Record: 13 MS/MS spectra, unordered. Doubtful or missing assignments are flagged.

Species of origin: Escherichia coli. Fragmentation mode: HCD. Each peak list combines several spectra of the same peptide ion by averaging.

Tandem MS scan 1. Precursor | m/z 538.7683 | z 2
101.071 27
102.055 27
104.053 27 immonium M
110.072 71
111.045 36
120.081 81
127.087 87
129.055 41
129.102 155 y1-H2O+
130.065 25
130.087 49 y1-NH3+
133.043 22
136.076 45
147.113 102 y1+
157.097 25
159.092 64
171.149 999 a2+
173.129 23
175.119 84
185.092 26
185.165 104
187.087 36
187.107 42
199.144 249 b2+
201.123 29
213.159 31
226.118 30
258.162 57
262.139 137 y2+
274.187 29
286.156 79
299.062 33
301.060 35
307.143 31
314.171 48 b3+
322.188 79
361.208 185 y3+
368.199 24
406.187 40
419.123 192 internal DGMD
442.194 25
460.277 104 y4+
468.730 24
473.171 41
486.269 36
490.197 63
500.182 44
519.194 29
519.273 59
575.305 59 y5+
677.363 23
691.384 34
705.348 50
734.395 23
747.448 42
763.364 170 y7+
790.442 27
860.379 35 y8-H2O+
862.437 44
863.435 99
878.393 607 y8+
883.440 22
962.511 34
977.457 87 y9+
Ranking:
1. VVDGMDVVDK, probability 0.99

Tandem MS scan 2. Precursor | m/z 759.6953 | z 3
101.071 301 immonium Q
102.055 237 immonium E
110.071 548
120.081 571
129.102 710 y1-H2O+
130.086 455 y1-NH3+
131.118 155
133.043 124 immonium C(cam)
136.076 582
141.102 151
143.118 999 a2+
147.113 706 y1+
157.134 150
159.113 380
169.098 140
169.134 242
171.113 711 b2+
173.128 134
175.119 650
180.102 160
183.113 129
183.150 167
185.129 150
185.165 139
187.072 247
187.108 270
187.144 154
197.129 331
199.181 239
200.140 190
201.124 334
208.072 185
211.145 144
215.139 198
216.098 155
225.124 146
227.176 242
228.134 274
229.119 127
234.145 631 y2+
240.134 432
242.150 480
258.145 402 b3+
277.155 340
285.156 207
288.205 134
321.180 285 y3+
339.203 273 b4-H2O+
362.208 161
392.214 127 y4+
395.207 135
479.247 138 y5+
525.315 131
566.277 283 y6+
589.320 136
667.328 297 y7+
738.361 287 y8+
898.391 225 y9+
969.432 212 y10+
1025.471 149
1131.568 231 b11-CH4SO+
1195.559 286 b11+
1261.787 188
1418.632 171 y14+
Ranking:
1. GLSVLM[+15.9949]LEAQDLAC[+57.0215]ATSSASSK plus a sodium ion in place of a proton (+21.982 Da), site not determined, probability 0.99

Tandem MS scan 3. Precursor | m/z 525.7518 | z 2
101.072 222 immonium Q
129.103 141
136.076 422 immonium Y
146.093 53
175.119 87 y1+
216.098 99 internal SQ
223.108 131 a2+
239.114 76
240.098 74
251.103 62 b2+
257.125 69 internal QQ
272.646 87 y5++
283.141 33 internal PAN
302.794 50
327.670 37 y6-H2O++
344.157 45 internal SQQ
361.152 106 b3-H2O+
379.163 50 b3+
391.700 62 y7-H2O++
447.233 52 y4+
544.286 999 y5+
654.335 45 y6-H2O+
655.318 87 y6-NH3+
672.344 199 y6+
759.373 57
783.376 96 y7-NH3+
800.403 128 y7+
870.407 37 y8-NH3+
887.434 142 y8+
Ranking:
1. YSQQPANSR, probability 0.99

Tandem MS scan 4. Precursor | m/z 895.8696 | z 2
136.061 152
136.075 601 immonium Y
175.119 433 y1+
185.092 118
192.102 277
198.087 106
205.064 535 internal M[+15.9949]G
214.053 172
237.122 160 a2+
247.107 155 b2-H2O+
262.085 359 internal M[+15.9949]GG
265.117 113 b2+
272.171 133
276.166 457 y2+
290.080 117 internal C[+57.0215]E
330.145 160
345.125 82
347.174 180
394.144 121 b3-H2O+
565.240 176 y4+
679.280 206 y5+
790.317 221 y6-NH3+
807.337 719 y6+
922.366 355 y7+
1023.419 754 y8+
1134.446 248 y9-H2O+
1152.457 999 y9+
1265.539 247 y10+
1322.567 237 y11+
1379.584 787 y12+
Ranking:
1. YTM[+15.9949]GGIETDQNC[+57.0215]ETR, probability 0.99

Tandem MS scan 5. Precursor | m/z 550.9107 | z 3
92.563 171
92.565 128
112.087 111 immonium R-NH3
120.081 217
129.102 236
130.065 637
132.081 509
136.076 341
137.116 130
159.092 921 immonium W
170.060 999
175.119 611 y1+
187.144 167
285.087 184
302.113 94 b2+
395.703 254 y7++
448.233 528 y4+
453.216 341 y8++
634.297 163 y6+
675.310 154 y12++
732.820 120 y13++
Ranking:
1. WDTLDDDRAN[+0.9840]GCIR, probability 0.99

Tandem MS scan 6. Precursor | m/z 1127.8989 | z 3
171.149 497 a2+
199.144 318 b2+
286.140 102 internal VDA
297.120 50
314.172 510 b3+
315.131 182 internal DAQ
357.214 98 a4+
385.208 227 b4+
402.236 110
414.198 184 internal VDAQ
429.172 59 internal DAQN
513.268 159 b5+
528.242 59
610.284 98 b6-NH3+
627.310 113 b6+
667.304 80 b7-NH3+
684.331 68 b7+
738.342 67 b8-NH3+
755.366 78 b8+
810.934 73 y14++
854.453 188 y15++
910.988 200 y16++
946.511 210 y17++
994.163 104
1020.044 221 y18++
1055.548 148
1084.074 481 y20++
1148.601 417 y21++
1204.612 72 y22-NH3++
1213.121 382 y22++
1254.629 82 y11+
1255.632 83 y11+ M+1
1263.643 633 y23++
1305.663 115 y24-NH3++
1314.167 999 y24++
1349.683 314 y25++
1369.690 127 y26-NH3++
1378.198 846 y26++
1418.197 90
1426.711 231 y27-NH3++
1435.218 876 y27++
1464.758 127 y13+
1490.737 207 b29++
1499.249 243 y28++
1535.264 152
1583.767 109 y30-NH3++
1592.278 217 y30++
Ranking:
1. VVDAQNGATTEEGAFALSRPLQAGAFNYTLNR, probability 0.99

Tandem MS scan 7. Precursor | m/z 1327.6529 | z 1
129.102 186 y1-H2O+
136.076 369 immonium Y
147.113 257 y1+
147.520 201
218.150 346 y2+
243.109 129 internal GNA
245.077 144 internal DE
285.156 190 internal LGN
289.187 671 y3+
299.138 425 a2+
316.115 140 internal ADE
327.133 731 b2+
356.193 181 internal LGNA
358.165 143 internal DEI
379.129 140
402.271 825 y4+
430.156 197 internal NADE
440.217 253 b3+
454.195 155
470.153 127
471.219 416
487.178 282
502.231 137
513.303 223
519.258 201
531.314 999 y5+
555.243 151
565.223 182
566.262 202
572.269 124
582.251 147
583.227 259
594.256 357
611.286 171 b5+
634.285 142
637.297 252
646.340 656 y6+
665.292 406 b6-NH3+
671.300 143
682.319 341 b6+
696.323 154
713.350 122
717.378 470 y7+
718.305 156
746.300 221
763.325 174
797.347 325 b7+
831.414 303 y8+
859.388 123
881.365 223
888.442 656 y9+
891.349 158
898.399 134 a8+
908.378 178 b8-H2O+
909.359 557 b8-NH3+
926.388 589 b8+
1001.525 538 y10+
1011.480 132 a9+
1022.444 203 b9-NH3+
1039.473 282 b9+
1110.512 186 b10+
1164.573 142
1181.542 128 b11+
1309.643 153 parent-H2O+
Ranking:
1. YYLGNADEIAAK, probability 0.99

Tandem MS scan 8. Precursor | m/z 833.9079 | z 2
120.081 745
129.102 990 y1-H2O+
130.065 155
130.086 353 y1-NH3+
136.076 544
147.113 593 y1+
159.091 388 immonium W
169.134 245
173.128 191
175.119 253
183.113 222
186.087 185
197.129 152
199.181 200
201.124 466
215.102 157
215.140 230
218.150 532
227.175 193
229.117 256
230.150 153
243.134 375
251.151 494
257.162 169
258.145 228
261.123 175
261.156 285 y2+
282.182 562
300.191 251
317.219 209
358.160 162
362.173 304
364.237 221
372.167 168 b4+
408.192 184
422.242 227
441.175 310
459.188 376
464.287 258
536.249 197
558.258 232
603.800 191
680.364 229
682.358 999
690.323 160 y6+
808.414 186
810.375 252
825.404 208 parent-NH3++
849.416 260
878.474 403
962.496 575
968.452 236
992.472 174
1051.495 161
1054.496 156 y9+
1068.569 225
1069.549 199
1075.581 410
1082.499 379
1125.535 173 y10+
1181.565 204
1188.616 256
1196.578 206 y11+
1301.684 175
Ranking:
1. WGGAVAAHQVEGGWNK, probability 0.90

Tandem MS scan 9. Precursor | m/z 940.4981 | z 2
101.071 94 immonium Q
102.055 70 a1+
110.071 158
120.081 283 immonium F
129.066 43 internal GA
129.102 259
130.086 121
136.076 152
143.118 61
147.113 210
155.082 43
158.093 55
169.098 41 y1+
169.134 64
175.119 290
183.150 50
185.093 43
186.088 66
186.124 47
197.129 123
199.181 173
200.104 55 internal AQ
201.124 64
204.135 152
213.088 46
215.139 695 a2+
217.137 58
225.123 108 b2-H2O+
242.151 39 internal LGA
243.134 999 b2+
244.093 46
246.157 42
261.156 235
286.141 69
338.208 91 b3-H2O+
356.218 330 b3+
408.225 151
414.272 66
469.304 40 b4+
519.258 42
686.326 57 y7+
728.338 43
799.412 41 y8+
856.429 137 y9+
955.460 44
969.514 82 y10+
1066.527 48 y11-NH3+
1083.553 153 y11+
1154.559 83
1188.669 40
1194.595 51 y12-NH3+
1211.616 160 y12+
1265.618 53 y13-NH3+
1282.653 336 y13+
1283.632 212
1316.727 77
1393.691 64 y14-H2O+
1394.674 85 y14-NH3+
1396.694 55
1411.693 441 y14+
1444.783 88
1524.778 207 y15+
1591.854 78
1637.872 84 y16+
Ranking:
1. ELLIEAQNLGLGAQFGGK and a sodium ion in place of a proton (+21.982 Da), position not fixed by the fragments, probability 0.99

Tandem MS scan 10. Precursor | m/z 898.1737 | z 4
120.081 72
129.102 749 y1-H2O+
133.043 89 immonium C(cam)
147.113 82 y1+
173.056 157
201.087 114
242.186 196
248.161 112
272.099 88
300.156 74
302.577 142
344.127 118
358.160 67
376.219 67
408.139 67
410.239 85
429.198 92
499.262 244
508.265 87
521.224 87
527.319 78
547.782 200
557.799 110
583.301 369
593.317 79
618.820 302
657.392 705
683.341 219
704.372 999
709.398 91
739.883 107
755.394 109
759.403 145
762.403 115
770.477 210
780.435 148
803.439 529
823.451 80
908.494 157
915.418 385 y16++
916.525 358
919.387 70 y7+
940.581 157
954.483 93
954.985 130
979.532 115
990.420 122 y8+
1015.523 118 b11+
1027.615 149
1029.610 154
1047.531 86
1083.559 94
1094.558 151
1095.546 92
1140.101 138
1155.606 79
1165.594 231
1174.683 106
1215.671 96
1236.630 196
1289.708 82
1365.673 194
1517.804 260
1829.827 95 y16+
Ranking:
1. VVGTGC[+57.0215]ALSAVVAAC[+57.0215]C[+57.0215]ALPGDTLENIASAC[+57.0215]HWMK, probability 0.60

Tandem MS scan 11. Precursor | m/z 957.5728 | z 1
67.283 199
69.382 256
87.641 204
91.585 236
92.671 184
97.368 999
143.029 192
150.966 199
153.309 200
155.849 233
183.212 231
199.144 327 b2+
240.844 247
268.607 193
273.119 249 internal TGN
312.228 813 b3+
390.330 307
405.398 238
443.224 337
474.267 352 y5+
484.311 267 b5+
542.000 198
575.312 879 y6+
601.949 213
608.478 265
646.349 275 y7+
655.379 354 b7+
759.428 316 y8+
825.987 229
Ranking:
1. VVLATGNVGK, probability 0.99

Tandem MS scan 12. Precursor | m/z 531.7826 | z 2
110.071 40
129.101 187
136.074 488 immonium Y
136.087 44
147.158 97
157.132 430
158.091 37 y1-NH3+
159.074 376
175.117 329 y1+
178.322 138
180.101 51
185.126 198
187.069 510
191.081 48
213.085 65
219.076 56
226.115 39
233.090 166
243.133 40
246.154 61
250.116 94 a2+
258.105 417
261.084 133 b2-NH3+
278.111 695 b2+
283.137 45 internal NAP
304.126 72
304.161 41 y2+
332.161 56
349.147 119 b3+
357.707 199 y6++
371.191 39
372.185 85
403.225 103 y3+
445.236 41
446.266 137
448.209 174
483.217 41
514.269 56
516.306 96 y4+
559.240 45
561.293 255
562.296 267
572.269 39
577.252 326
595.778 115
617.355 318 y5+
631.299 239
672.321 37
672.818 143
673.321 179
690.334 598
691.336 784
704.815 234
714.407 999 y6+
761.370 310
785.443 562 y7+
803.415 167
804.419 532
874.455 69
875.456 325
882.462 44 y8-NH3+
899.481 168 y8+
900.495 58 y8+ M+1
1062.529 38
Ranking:
1. YNAPTIVER, probability 0.99

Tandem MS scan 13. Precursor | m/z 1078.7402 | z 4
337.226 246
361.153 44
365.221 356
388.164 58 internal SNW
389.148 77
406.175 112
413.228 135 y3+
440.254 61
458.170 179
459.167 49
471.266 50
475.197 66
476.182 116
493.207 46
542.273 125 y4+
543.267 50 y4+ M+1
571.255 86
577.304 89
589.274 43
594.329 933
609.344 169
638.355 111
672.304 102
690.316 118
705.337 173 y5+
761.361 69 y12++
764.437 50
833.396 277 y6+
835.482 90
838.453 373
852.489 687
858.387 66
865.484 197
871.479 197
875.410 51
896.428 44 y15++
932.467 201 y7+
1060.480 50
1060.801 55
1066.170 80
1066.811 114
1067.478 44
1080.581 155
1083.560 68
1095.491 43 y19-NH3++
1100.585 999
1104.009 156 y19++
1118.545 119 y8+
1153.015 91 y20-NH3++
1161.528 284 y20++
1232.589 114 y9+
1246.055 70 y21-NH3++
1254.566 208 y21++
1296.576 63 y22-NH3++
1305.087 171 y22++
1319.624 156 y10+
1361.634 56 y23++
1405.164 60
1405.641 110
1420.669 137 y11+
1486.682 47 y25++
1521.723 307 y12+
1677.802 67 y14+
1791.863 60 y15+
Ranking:
1. YETN[+0.9840]RLYRQN[+0.9840]YSLTWN[+0.9840]GGWDNGVTTSNWVQYEHTR, probability 0.75
2. YETNRLYRQ[+0.9840]N[+0.9840]YSLTWN[+0.9840]GGWDNGVTTSNWVQYEHTR, probability 0.05
3. YETN[+0.9840]RLYRQ[+0.9840]NYSLTWN[+0.9840]GGWDNGVTTSNWVQYEHTR, probability 0.05
The doubt is over which residue is modified.